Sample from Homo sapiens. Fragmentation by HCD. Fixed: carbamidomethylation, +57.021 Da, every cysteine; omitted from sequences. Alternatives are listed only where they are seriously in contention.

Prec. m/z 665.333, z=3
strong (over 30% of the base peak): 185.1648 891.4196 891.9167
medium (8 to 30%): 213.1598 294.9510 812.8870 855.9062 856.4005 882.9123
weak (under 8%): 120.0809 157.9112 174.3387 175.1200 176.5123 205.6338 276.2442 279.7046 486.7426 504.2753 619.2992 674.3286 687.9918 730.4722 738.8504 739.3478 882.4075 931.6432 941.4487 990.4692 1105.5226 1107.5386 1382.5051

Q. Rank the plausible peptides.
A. IVASFENKDENKDEISR 0.99

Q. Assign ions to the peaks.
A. {"120.08": "imm F", "175.12": "y1", "185.16": "a2", "213.16": "b2", "486.74": "y8-H2O^2", "504.28": "y4", "619.30": "y5", "674.33": "y11^2", "738.85": "y12^2", "739.35": "y12^2 isotope", "855.91": "y14^2", "856.40": "y14^2 isotope", "882.41": "y15-H2O^2", "882.91": "y15-NH3^2", "891.42": "y15^2", "891.92": "y15^2 isotope", "990.47": "y8", "1105.52": "y9"}

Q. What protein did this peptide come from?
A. Protein BTG3 (BTG3, Q14201), residues 113 to 129.

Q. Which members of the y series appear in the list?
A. y1, y4, y5, y8, y9, y11, y12, y14 and y15.

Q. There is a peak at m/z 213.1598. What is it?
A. Identity of m/z 213.1598: b2 - the first 2 residues (IV), charge 1+.

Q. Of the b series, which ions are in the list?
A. b2.